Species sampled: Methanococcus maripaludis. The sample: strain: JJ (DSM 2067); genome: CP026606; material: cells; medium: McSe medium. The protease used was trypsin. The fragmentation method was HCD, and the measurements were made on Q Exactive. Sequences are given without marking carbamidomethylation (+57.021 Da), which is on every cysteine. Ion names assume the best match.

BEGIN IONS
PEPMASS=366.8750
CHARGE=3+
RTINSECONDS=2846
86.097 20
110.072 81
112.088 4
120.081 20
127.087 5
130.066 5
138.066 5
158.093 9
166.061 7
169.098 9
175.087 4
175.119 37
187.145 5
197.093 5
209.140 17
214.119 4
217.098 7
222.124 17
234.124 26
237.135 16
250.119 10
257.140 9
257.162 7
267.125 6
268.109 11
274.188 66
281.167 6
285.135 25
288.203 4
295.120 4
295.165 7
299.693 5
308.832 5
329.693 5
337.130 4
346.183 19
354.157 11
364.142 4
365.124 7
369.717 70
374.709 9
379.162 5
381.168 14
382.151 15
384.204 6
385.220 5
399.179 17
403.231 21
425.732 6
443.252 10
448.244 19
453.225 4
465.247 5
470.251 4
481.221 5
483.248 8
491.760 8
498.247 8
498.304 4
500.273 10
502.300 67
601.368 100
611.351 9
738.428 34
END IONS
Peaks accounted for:
| m/z | ion |
|---|---|
| 175.12 | y_1 +R |
| 274.19 | y_2 +V |
| 403.23 | y_3 +E |
| 502.30 | y_4 +V |
| 601.37 | y_5 +V |
| 738.43 | y_6 +H |
| 369.72 | y_6++ |
| 443.25 | y_7++ +F |
| 500.27 | y_8++ +N |
| 214.12 | b_2 +VN |
| 498.25 | b_4 +FH |
| 158.09 | y_1-NH3 |
| 257.16 | y_2-NH3 |
| 385.22 | y_3-H2O |
| 491.76 | y_8-NH3++ |
| 197.09 | b_2-NH3 |
| 481.22 | b_4-NH3 |
| 470.25 | a_4 |
| 209.14 | int HV-CO |
| 237.14 | int HV |
| 257.14 | int FH-CO |
| 285.14 | int FH |
| 384.20 | int FHV |
| 399.18 | int NFH |
| 465.25 | int HVVE |
| 110.07 | immonium H |
| 112.09 | immonium R-NH3 |
| 120.08 | immonium F |
Call: VNFHVVEVR (confident, 99%)
Modified residues: none | Monoisotopic mass: 1097.5982 Da | Precursor mass error: +4.5 ppm | Matched intensity: 68% | Cleavages seen: 8 of 8 | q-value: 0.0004 | Neutral mass: 1097.603 Da